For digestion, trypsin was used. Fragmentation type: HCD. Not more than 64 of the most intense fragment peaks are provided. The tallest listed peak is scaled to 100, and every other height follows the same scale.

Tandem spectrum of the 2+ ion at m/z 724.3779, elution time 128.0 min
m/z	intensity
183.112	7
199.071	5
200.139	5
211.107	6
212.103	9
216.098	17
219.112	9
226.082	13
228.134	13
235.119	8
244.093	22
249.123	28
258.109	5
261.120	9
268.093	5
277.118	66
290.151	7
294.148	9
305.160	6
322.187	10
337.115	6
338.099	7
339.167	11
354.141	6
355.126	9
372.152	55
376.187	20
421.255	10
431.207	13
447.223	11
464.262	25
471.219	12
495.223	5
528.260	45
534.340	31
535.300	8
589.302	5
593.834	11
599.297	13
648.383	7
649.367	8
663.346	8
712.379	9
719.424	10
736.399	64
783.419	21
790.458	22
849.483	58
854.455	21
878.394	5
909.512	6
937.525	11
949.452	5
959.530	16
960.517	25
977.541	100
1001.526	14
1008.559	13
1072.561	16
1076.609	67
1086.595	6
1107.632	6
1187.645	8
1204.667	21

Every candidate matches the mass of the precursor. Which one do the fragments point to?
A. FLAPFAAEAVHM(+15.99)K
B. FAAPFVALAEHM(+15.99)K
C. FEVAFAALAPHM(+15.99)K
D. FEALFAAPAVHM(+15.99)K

Option: C; peptide: FEVAFAALAPHM(+15.99)K.

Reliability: very likely, 90%
Assignments:
ion	m/z
b2	277.118
y4	528.260
a2	249.123
y4-CH4SO	464.262
y8-CH4SO	790.458
y8	854.455
y7	783.419
b3	376.187
y10	1072.561
y9	1001.526
y10-CH4SO	1008.559
y3	431.207
y5	599.297
y9-CH4SO	937.525
b4	447.223
y7-CH4SO	719.424
y6	712.379
y2	294.148
y5-CH4SO	535.300
AFA internal	290.151
y6-CH4SO	648.383
y11-CH4SO	1107.632
Likely co-fragmented peptide: NEQVQISDIVFR/2 at m/z 724.38, with b2 244.093, y2 322.187, b3 372.152, y3 421.255, b4 471.219, y4 534.340, y5 649.367, y6 736.399, y7 849.483, y8 977.541, y9 1076.609, y10 1204.667